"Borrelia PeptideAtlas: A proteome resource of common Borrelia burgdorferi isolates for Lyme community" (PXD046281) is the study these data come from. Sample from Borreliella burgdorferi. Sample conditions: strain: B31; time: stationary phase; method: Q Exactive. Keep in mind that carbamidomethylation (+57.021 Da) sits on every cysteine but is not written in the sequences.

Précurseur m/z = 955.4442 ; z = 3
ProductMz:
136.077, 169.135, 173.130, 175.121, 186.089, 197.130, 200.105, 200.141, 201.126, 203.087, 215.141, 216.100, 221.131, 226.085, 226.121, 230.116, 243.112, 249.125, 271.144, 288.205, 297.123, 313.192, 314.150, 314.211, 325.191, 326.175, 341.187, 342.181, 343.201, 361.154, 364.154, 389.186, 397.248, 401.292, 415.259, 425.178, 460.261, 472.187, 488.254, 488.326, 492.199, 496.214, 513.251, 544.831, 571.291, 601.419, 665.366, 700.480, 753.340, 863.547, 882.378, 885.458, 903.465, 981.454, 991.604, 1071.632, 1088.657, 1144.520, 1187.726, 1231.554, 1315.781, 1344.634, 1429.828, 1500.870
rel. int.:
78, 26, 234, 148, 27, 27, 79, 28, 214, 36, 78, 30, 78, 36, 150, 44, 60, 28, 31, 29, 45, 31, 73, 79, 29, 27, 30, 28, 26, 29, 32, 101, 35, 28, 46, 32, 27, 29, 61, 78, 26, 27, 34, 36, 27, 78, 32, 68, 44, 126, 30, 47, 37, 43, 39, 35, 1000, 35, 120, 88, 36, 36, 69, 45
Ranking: {"(+42.01)-LT(+79.97)QS(+79.97)AMAM(+15.99)IAQANQVPQYVLSLLR": "50%", "(+42.01)-LT(+79.97)QS(+79.97)AM(+15.99)AMIAQANQVPQYVLSLLR": "45%"}
The peaks do not settle the modification site.
Observed mass: 2863.311 Da
Ions assigned for the leading candidate: 136.077 -> imm. Y; 169.135 -> internal-VP-CO; 173.130 -> internal-LS-CO; 175.121 -> y1; 186.089 -> internal-AN; 197.130 -> internal-VP; 200.105 -> internal-AQ; 201.126 -> internal-LS; 203.087 -> internal-AM; 226.121 -> internal-PQ; 243.112 -> internal-NQ; 271.144 -> internal-AQA; 288.205 -> y2; 313.192 -> internal-IAQ; 314.150 -> internal-QAN; 314.211 -> internal-LSL; 325.191 -> internal-QVP; 342.181 -> internal-NQV; 389.186 -> internal-PQY; 401.292 -> y3; 488.254 -> internal-VPQY; 488.326 -> y4; 544.831 -> y9^2+; 700.480 -> y6; 863.547 -> y7; 991.604 -> y8; 1071.632 -> y9-NH3; 1088.657 -> y9; 1187.726 -> y10; 1315.781 -> y11; 1429.828 -> y12; 1500.870 -> y13